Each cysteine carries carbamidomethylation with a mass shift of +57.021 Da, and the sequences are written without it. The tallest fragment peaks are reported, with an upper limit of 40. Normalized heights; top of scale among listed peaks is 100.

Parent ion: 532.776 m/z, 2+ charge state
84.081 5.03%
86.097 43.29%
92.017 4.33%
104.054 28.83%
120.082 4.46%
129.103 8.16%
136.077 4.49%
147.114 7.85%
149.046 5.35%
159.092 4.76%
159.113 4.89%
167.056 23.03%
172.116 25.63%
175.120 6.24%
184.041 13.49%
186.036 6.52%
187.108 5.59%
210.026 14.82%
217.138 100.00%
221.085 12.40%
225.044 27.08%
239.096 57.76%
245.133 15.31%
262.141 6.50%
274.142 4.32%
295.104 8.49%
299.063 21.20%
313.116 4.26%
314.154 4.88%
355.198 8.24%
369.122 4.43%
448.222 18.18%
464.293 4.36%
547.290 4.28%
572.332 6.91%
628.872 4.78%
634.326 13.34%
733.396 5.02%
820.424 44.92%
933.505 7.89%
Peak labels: {"y1 +K": 147.114, "y2 +D": 262.141, "y3 +W": 448.222, "y4 +V": 547.290, "y5 +S": 634.326, "y6 +V": 733.396, "y7 +S": 820.424, "y8 +I": 933.505, "b2 +MI": 245.133, "y1-18": 129.103, "b3-18": 314.154, "a2": 217.138, "int. SV-28": 159.113, "int. SV": 187.108, "int. SVS": 274.142, "imm K-17": 84.081, "imm L/I": 86.097, "imm M": 104.054, "imm W": 159.092}
Assignment: MISVSVWDK (95%)
Monoisotopic mass: 1063.5372 Da
Matched intensity: 55%
Bonds covered: 8 of 8
Measured neutral mass: 1063.537 Da

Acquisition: The protease here was trypsin. Spectrometer: Q Exactive.